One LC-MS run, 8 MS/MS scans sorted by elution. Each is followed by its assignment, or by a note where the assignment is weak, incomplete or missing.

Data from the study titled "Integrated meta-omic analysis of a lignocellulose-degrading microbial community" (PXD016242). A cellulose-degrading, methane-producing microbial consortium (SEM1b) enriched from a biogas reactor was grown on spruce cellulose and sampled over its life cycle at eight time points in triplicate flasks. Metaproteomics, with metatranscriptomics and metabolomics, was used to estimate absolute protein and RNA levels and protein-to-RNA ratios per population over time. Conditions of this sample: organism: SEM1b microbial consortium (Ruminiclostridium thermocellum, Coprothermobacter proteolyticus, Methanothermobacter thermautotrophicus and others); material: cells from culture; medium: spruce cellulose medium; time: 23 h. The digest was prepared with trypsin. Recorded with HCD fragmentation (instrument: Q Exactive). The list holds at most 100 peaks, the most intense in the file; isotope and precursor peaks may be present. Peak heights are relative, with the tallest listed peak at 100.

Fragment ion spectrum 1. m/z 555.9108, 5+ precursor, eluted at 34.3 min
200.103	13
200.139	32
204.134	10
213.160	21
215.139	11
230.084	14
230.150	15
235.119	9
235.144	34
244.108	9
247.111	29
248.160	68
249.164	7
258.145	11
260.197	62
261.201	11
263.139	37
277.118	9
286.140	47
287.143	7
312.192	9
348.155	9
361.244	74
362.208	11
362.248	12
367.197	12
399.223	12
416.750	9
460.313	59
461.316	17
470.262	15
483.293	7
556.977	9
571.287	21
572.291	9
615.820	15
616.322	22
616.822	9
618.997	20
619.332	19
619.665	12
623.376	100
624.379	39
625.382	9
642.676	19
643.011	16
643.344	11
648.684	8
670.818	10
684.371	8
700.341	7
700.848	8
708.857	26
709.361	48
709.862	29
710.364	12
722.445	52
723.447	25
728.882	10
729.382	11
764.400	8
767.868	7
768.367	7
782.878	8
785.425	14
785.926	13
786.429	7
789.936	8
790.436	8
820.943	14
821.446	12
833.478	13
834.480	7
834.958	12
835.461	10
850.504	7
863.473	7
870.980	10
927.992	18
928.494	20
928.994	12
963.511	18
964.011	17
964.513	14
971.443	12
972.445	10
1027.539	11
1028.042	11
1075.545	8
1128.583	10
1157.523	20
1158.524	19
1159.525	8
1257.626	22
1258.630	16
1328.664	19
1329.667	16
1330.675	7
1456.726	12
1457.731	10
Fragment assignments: 248.16 -> y2 +TK; 361.24 -> y3 +L; 460.31 -> y4 +V; 623.38 -> y5 +Y; 312.19 -> y5 2+; 722.45 -> y6 +V; 850.50 -> y7 +Q; 286.14 -> b3 +GQ(+0.98)V; 399.22 -> b4 +L; 470.26 -> b5 +A; 789.94 -> b15 2+; 863.47 -> b16 2+ +F; 927.99 -> b17 2+ +E; 619.00 -> b17 3+; 963.51 -> b18 2+ +A; 642.68 -> b18 3+; 1027.54 -> b19 2+ +Q; 230.15 -> y2-H2O; 833.48 -> y7-NH3; 416.75 -> y7-H2O 2+; 258.15 -> a3; 200.10 -> AQ internal; 200.14 -> AK internal; 213.16 -> VL internal; 215.14 -> LT internal; 235.12 -> PH internal; 235.14 -> VY-CO internal; 263.14 -> VY internal; 277.12 -> FE internal; 348.16 -> FEA internal; 362.21 -> VYV internal; 483.29 -> PGSIK internal; 249.16 -> y2 isotope; 287.14 -> b3 isotope; 362.25 -> y3 isotope; 461.32 -> y4 isotope; 619.33 -> b17 3+ isotope; 619.67 -> b17 3+ 2nd isotope; 624.38 -> y5 isotope; 625.38 -> y5 2nd isotope; 643.01 -> b18 3+ isotope; 643.34 -> b18 3+ 2nd isotope; 723.45 -> y6 isotope; 790.44 -> b15 2+ isotope; 834.48 -> y7-NH3 isotope; 928.49 -> b17 2+ isotope; 928.99 -> b17 2+ 2nd isotope; 964.01 -> b18 2+ isotope; 964.51 -> b18 2+ 2nd isotope; 1028.04 -> b19 2+ isotope
Possible peptides: {"GQ(+0.98)VLAKPGSIKPHTYFEAQVYVLTK": 0.95}
Modified residues: deamidation on Q2
Molecular formula: C130H203N31O36
Monoisotopic mass: 2774.5007 Da
Bond coverage: 12 of 24
Measured neutral mass: 2774.518 Da
Residues whose order the peaks leave open: G1-V3, K6-Y15, T24-K25

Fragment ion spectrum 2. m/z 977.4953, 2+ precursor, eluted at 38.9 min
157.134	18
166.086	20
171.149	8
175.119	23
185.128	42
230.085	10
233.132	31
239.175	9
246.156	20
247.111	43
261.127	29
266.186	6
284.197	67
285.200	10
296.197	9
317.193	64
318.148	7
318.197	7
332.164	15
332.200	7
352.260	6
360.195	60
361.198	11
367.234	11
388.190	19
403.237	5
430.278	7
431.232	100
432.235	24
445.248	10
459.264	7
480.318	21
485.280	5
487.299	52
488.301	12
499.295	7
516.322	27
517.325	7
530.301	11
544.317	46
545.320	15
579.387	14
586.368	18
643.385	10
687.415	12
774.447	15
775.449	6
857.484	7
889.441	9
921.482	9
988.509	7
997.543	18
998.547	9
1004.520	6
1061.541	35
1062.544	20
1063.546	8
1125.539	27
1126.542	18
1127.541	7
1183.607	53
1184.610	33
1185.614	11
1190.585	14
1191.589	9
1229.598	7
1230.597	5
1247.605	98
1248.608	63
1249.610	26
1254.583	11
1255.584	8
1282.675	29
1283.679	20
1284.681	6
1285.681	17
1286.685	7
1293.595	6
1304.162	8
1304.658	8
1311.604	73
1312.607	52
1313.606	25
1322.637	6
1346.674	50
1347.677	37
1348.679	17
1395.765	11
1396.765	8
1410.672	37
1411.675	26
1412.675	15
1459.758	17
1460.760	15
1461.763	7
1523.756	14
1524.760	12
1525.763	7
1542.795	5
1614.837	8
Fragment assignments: 175.12 -> y1 +R; 246.16 -> y2 +A; 317.19 -> y3 +A; 430.28 -> y4 +I; 487.30 -> y5 +G; 586.37 -> y6 +V; 687.42 -> y7 +T; 774.45 -> y8 +S; 1125.54 -> y11 +GMM(+31.99); 1254.58 -> y12 +E; 1311.60 -> y13 +G; 1410.67 -> y14 +V; 1523.76 -> y15 +I; 185.13 -> b2 +AL; 284.20 -> b3 +V; 431.23 -> b4 +M(+15.99); 544.32 -> b5 +I; 643.39 -> b6 +V; 1293.60 -> y13-H2O; 266.19 -> b3-H2O; 367.23 -> b4-CH4SO; 480.32 -> b5-CH4SO; 579.39 -> b6-CH4SO; 157.13 -> a2; 403.24 -> a4; 516.32 -> a5; 233.13 -> M(+15.99)I-CO internal; 247.11 -> VM(+15.99) internal; 261.13 -> M(+15.99)I internal; 360.20 -> LVM(+15.99) internal; 459.26 -> VM(+15.99)IV internal; 285.20 -> b3 isotope; 318.20 -> y3 isotope; 361.20 -> LVM(+15.99) internal isotope; 432.24 -> b4 isotope; 488.30 -> y5 isotope; 517.33 -> a5 isotope; 545.32 -> b5 isotope; 775.45 -> y8 isotope; 1126.54 -> y11 isotope; 1127.54 -> y11 2nd isotope; 1255.58 -> y12 isotope; 1312.61 -> y13 isotope; 1313.61 -> y13 2nd isotope; 1411.68 -> y14 isotope; 1412.68 -> y14 2nd isotope; 1524.76 -> y15 isotope; 1525.76 -> y15 2nd isotope
Possible peptides: {"ALVM(+15.99)IVGEGMM(+31.99)STVGIAAR": 0.45, "ALVM(+15.99)IVGEGM(+31.99)MSTVGIAAR": 0.40}
Measured neutral mass: 1952.976 Da

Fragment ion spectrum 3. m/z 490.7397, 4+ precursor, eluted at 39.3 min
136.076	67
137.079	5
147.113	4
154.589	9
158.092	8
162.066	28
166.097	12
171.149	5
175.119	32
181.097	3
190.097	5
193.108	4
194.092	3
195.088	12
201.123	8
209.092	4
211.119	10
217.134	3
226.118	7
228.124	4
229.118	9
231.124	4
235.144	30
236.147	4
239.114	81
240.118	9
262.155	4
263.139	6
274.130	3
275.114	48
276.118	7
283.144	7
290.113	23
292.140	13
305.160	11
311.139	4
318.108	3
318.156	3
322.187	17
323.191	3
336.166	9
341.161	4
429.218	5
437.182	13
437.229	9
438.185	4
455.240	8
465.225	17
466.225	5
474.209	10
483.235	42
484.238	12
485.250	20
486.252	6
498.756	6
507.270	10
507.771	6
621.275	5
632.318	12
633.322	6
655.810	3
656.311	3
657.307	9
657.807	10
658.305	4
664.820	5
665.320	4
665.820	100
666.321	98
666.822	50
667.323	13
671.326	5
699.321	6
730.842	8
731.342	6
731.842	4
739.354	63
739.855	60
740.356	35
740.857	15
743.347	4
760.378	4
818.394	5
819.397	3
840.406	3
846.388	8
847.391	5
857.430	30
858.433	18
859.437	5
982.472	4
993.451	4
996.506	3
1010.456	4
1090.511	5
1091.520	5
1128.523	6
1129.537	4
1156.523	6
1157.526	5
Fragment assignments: nothing assigned
Possible peptides: not identified
Measured neutral mass: 1958.930 Da

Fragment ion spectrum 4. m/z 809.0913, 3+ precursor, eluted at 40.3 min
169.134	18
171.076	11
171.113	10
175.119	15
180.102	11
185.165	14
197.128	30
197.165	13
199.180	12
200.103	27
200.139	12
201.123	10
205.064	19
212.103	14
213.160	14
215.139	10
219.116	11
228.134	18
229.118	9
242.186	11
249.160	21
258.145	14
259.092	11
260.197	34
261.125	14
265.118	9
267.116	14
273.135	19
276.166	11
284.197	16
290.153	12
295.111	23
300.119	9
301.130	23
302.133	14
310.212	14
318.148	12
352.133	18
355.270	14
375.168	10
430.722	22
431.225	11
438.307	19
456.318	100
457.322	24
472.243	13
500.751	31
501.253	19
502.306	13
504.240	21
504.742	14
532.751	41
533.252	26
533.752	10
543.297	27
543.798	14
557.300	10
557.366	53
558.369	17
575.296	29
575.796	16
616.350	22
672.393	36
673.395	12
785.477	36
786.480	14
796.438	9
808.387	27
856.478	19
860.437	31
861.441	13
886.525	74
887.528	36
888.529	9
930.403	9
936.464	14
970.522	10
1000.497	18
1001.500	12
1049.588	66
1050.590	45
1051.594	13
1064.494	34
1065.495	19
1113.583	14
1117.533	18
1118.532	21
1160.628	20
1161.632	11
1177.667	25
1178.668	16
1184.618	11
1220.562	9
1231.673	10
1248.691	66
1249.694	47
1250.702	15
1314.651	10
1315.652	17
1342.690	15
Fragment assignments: 260.20 -> y2 +LK; 456.32 -> y4 +PV; 557.37 -> y5 +T; 672.39 -> y6 +D; 785.48 -> y7 +L; 886.53 -> y8 +T; 1049.59 -> y9 +Y; 1248.69 -> y11 +AQ; 242.19 -> b2 +KI; 355.27 -> b3 +L; 502.31 -> b4 +M(+15.99); 616.35 -> b6 +GG; 504.24 -> b9 2+ +PM(+31.99)M; 1064.49 -> b10 +G; 532.75 -> b10 2+; 438.31 -> y4-H2O; 1160.63 -> y10-NH3; 169.13 -> b3-H2O 2+; 1000.50 -> b10-CH4SO; 1113.58 -> b11-CH4SO; 1184.62 -> b12-CH4SO; 171.11 -> GI internal; 185.17 -> VL-CO internal; 197.13 -> PV internal; 200.10 -> AQ internal; 201.12 -> LD-CO internal; 205.06 -> M(+15.99)G internal; 212.10 -> GGP internal; 213.16 -> VL internal; 215.14 -> TL internal; 229.12 -> LD internal; 261.13 -> LM(+15.99) internal; 265.12 -> YT internal; 310.21 -> PVL internal; 318.15 -> LM(+15.99)G internal; 375.17 -> LM(+15.99)GG internal; 457.32 -> y4 isotope; 504.74 -> b9 2+ isotope; 533.25 -> b10 2+ isotope; 533.75 -> b10 2+ 2nd isotope; 558.37 -> y5 isotope; 673.40 -> y6 isotope; 786.48 -> y7 isotope; 887.53 -> y8 isotope; 888.53 -> y8 2nd isotope; 1001.50 -> b10-CH4SO isotope; 1050.59 -> y9 isotope; 1051.59 -> y9 2nd isotope; 1065.50 -> b10 isotope; 1161.63 -> y10-NH3 isotope; 1249.69 -> y11 isotope; 1250.70 -> y11 2nd isotope
Possible peptides: {"KILM(+15.99)GGPM(+31.99)MGIAQYTLDTPVLK": 0.45, "KILM(+15.99)GGPMM(+31.99)GIAQYTLDTPVLK": 0.40, "another sequence or form": 0.15}
Measured neutral mass: 2424.252 Da

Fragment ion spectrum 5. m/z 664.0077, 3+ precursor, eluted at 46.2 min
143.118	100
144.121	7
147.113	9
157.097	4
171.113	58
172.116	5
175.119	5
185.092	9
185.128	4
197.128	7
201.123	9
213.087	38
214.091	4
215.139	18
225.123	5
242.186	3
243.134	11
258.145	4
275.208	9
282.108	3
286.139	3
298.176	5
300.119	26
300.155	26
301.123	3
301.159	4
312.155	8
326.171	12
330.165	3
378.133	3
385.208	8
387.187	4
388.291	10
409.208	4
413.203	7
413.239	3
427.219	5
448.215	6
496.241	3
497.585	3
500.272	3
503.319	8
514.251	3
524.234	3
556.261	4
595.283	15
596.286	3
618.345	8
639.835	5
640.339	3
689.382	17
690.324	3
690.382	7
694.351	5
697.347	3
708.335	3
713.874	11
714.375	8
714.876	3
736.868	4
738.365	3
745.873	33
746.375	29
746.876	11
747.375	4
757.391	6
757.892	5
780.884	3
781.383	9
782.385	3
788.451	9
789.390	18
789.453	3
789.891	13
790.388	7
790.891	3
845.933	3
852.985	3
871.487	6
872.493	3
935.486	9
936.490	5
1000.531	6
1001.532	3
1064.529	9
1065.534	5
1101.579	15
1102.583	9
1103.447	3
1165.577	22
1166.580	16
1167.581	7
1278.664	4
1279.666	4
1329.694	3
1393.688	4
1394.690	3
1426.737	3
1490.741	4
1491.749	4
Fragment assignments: 147.11 -> y1 +K; 275.21 -> y2 +K; 388.29 -> y3 +L; 503.32 -> y4 +D; 618.35 -> y5 +D; 689.38 -> y6 +A; 788.45 -> y7 +V; 935.49 -> y8 +M(+15.99); 1064.53 -> y9 +Q(+0.98); 1165.58 -> y10 +T; 1278.66 -> y11 +I; 639.84 -> y11 2+; 1393.69 -> y12 +D; 697.35 -> y12 2+; 1490.74 -> y13 +P; 745.87 -> y13 2+; 789.39 -> y14 2+ +S; 845.93 -> y15 2+ +L; 171.11 -> b2 +GL; 300.16 -> b3 +E; 413.24 -> b4 +L; 500.27 -> b5 +S; 871.49 -> y8-CH4SO; 1000.53 -> y9-CH4SO; 1101.58 -> y10-CH4SO; 1329.69 -> y12-CH4SO; 1426.74 -> y13-CH4SO; 713.87 -> y13-CH4SO 2+; 736.87 -> y13-H2O 2+; 757.39 -> y14-CH4SO 2+; 780.88 -> y14-NH3 2+; 143.12 -> a2; 157.10 -> SP-CO internal; 185.09 -> SP internal; 197.13 -> IT-H2O internal; 201.12 -> LS internal; 213.09 -> PD internal; 215.14 -> IT internal; 225.12 -> LE-H2O internal; 242.19 -> LK internal; 243.13 -> LE internal; 282.11 -> SPD-H2O internal; 286.14 -> VAD internal; 298.18 -> LSP internal; 300.12 -> SPD internal; 312.16 -> ELS-H2O internal; 326.17 -> PDI internal; 330.17 -> ELS internal; 378.13 -> TQ(+0.98)M(+15.99) internal; 413.20 -> LSPD internal; 427.22 -> ELSP internal; 556.26 -> PDITQ(+0.98) internal; 144.12 -> a2 isotope; 172.12 -> b2 isotope; 214.09 -> PD internal isotope; 301.12 -> SPD internal isotope; 301.16 -> b3 isotope; 640.34 -> y11 2+ isotope; 690.38 -> y6 isotope; 714.38 -> y13-CH4SO 2+ isotope; 714.88 -> y13-CH4SO 2+ 2nd isotope; 746.38 -> y13 2+ isotope; 746.88 -> y13 2+ 2nd isotope; 747.38 -> y13 2+ 3rd isotope; 757.89 -> y14-CH4SO 2+ isotope; 789.45 -> y7 isotope; 789.89 -> y14 2+ isotope; 790.39 -> y14 2+ 2nd isotope; 790.89 -> y14 2+ 3rd isotope; 872.49 -> y8-CH4SO isotope; 936.49 -> y8 isotope; 1001.53 -> y9-CH4SO isotope; 1065.53 -> y9 isotope; 1102.58 -> y10-CH4SO isotope; 1166.58 -> y10 isotope; 1167.58 -> y10 2nd isotope; 1279.67 -> y11 isotope; 1394.69 -> y12 isotope; 1491.75 -> y13 isotope
Possible peptides: {"GLELSPDITQ(+0.98)M(+15.99)VADDLKK": 0.99}
Modified residues: deamidation on Q10 and oxidation on M11
Molecular formula: C85H144N20O32S
Monoisotopic mass: 1988.9976 Da
Bond coverage: 16 of 17
Measured neutral mass: 1989.001 Da
Residues whose order the peaks leave open: G1-L2

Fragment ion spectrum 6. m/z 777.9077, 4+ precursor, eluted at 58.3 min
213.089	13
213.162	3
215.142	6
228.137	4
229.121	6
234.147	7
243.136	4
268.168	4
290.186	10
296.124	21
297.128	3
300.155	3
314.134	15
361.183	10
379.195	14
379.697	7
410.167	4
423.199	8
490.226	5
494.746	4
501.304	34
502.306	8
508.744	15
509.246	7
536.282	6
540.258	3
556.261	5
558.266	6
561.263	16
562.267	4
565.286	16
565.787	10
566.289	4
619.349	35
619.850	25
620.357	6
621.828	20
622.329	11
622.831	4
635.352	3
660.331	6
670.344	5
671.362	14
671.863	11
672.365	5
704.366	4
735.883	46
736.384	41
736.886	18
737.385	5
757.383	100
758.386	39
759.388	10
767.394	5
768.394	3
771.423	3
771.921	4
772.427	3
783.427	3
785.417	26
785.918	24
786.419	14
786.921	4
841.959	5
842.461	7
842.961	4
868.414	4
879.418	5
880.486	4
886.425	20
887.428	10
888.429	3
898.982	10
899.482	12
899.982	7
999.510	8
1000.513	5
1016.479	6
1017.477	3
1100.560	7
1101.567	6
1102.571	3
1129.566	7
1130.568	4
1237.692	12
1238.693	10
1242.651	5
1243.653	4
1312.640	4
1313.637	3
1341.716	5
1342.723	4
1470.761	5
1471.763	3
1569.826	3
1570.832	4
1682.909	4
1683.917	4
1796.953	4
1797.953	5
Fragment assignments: 361.18 -> y3 +GER; 490.23 -> y4 +E; 561.26 -> y5 +A; 660.33 -> y6 +V; 757.38 -> y7 +P; 379.20 -> y7 2+; 886.43 -> y8 +E; 999.51 -> y9 +L; 1100.56 -> y10 +T; 1312.64 -> y12 +PD; 423.20 -> b4; 536.28 -> b5 +L; 635.35 -> b6 +V; 879.42 -> b8 +ED; 1016.48 -> b9 +H; 508.74 -> b9 2+; 1129.57 -> b10 +I; 565.29 -> b10 2+; 1242.65 -> b11 +L; 621.83 -> b11 2+; 1341.72 -> b12 +V; 671.36 -> b12 2+; 1470.76 -> b13 +E; 735.88 -> b13 2+; 1569.83 -> b14 +V; 785.42 -> b14 2+; 1682.91 -> b15 +I; 841.96 -> b15 2+; 1796.95 -> b16 +N; 898.98 -> b16 2+; 670.34 -> b18 3+ +PD; 868.41 -> y8-H2O; 1101.57 -> a10; 296.12 -> PDT-H2O internal; 300.16 -> VAE internal; 314.13 -> PDT internal; 556.26 -> PDTLE internal; 297.13 -> PDT-H2O internal isotope; 379.70 -> y7 2+ isotope; 509.25 -> b9 2+ isotope; 562.27 -> y5 isotope; 565.79 -> b10 2+ isotope; 566.29 -> b10 2+ 2nd isotope; 622.33 -> b11 2+ isotope; 622.83 -> b11 2+ 2nd isotope; 671.86 -> b12 2+ isotope; 672.37 -> b12 2+ 2nd isotope; 736.38 -> b13 2+ isotope; 736.89 -> b13 2+ 2nd isotope; 737.39 -> b13 2+ 3rd isotope; 758.39 -> y7 isotope; 759.39 -> y7 2nd isotope; 785.92 -> b14 2+ isotope; 786.42 -> b14 2+ 2nd isotope; 786.92 -> b14 2+ 3rd isotope; 842.46 -> b15 2+ isotope; 842.96 -> b15 2+ 2nd isotope; 887.43 -> y8 isotope; 888.43 -> y8 2nd isotope; 899.48 -> b16 2+ isotope; 899.98 -> b16 2+ 2nd isotope; 1000.51 -> y9 isotope; 1017.48 -> b9 isotope; 1102.57 -> a10 isotope; 1130.57 -> b10 isotope; 1243.65 -> b11 isotope; 1313.64 -> y12 isotope; 1342.72 -> b12 isotope; 1471.76 -> b13 isotope; 1570.83 -> b14 isotope; 1683.92 -> b15 isotope; 1797.95 -> b16 isotope
Possible peptides: {"N(+0.98)GLHLVEDHILVEVINPDTLEPVAEGER": 0.95}
Modified residues: deamidation on N1
Molecular formula: C136H218N36O47
Monoisotopic mass: 3107.5775 Da
Bond coverage: 20 of 27
Measured neutral mass: 3107.602 Da
Residues whose order the peaks leave open: N1-H4, E7-D8, P17-D18, G26-R28

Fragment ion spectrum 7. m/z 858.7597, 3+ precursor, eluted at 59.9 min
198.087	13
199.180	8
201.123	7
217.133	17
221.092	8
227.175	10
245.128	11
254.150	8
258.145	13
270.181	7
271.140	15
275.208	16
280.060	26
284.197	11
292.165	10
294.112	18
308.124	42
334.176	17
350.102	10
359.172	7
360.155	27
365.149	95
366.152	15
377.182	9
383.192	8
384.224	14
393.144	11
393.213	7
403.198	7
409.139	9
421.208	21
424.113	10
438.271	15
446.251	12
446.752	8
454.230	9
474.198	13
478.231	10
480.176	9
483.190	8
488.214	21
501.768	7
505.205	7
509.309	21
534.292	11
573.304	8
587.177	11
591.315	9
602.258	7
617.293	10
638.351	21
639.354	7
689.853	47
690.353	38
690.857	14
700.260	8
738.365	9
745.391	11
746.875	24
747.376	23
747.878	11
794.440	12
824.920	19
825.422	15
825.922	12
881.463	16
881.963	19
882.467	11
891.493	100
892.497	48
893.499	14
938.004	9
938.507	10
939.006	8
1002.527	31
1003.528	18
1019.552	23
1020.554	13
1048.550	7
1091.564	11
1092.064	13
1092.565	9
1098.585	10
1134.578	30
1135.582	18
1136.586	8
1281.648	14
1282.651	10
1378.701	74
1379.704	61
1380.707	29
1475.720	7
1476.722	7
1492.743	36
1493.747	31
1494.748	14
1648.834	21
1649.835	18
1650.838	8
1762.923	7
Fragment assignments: 275.21 -> y2 +KK; 438.27 -> y3 +Y; 509.31 -> y4 +A; 638.35 -> y5 +E; 794.44 -> y7 +GV; 891.49 -> y8 +P; 446.25 -> y8 2+; 1019.55 -> y9 +Q; 1134.58 -> y10 +D; 1281.65 -> y11 +F; 1378.70 -> y12 +P; 689.85 -> y12 2+; 1492.74 -> y13 +N; 746.88 -> y13 2+; 1648.83 -> y15 +GV; 824.92 -> y15 2+; 881.46 -> y16 2+ +L; 938.00 -> y17 2+ +L; 1091.56 -> y20 2+ +SGY; 280.06 -> b3 +AC(+47.98)G; 393.14 -> b4 +I; 480.18 -> b5 +S; 700.26 -> b7 +GY; 1002.53 -> y9-NH3; 501.77 -> y9-NH3 2+; 1475.72 -> y13-NH3; 738.37 -> y13-NH3 2+; 365.15 -> a4; 199.18 -> LL-CO internal; 201.12 -> IS internal; 217.13 -> PF-CO internal; 221.09 -> GY internal; 227.18 -> LL internal; 245.13 -> PF internal; 254.15 -> PGV internal; 258.15 -> GIS internal; 270.18 -> LGV internal; 271.14 -> GVN internal; 284.20 -> LLG internal; 292.17 -> YK internal; 308.12 -> SGY internal; 334.18 -> GYL internal; 359.17 -> NPF internal; 360.16 -> PFD internal; 383.19 -> PGVE internal; 384.22 -> LGVN internal; 409.14 -> C(+47.98)GIS internal; 421.21 -> ISGY internal; 454.23 -> PGVEA internal; 474.20 -> NPFD internal; 488.21 -> PFDQ internal; 617.29 -> PGVEAY internal; 366.15 -> a4 isotope; 446.75 -> y8 2+ isotope; 639.35 -> y5 isotope; 690.35 -> y12 2+ isotope; 690.86 -> y12 2+ 2nd isotope; 747.38 -> y13 2+ isotope; 747.88 -> y13 2+ 2nd isotope; 825.42 -> y15 2+ isotope; 825.92 -> y15 2+ 2nd isotope; 881.96 -> y16 2+ isotope; 882.47 -> y16 2+ 2nd isotope; 892.50 -> y8 isotope; 893.50 -> y8 2nd isotope; 938.51 -> y17 2+ isotope; 939.01 -> y17 2+ 2nd isotope; 1003.53 -> y9-NH3 isotope; 1020.55 -> y9 isotope; 1092.06 -> y20 2+ isotope; 1092.57 -> y20 2+ 2nd isotope; 1135.58 -> y10 isotope; 1136.59 -> y10 2nd isotope; 1282.65 -> y11 isotope; 1379.70 -> y12 isotope; 1380.71 -> y12 2nd isotope; 1476.72 -> y13-NH3 isotope; 1493.75 -> y13 isotope; 1494.75 -> y13 2nd isotope; 1649.84 -> y15 isotope; 1650.84 -> y15 2nd isotope
Possible peptides: {"AC(+47.98)GISGYLLGVNPFDQPGVEAYKK": 0.90}
Modified residues: trioxidation on C2
Molecular formula: C115H176N28O37S
Monoisotopic mass: 2573.2472 Da
Bond coverage: 17 of 23
Measured neutral mass: 2573.257 Da
Residues whose order the peaks leave open: A1-G3, G6-Y7, G10-V11, G18-V19

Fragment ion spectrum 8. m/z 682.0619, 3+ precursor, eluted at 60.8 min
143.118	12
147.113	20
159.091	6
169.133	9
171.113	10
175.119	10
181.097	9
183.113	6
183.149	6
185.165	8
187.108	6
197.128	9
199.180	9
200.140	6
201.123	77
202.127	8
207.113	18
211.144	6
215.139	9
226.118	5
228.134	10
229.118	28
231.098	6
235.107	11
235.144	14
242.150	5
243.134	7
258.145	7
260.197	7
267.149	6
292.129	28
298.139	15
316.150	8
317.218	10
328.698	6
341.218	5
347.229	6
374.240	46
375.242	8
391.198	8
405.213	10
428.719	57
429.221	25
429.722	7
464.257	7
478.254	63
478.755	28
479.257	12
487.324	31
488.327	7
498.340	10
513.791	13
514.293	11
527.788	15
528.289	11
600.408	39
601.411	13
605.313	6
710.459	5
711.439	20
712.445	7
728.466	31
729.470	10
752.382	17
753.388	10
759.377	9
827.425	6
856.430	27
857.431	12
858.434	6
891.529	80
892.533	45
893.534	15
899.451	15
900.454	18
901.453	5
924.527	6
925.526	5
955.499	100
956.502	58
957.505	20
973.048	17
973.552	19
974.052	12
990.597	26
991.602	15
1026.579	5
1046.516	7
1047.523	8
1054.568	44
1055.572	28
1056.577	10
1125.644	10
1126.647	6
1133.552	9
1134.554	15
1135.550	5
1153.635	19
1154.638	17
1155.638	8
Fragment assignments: 175.12 -> y1 +R; 197.13 -> b2 +VP; 955.50 -> b9; 478.25 -> b9 2+; 1054.57 -> b10 +V; 527.79 -> b10 2+; 1153.64 -> b11 +V; 169.13 -> a2; 1026.58 -> a10; 1125.64 -> a11; 228.13 -> IGG internal; 341.22 -> LIGG internal; 478.76 -> b9 2+ isotope; 479.26 -> b9 2+ 2nd isotope; 528.29 -> b10 2+ isotope; 956.50 -> b9 isotope; 957.51 -> b9 2nd isotope; 1055.57 -> b10 isotope; 1056.58 -> b10 2nd isotope; 1126.65 -> a11 isotope; 1154.64 -> b11 isotope; 1155.64 -> b11 2nd isotope
Possible peptides: {"VPYRGPLGDVVFQLIGGVR as its M+2 isotope": 0.55, "another sequence or form": 0.45}
Measured neutral mass: 2043.164 Da (M+2 peak)